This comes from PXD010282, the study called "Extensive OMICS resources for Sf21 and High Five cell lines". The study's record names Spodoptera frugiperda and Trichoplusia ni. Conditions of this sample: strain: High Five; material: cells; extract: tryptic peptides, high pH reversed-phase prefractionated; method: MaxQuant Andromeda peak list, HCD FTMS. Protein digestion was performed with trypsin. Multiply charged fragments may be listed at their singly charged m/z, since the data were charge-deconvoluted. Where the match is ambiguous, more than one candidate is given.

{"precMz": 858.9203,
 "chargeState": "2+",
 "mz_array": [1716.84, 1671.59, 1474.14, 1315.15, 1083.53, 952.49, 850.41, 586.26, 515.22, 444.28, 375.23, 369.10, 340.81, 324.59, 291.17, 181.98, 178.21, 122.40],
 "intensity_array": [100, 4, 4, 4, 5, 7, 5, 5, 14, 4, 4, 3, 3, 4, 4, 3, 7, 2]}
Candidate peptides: {"RQDDAPLGVMGAGSAGSK": "good"}
Monoisotopic mass: 1715.8261 Da; Mass error: -0.0 ppm; Matched intensity: 77%; Cleavages seen: 5 of 17; Protein match: Ataxin-2-like protein (LOC113495904, A0A7E5VQT9); Position in protein: 334-351; Protein's organism: Trichoplusia ni; Order not fixed by the main ion series: R1-D4, P6-V9, G11-A15, G16-K18
What each peak is: 291.17 is y_3 | 515.22 is b_4 | 586.26 is b_5 | 952.49 is b_9 | 1083.53 is b_10 | 850.41 is precursor-NH3++ | 1716.84 is precursor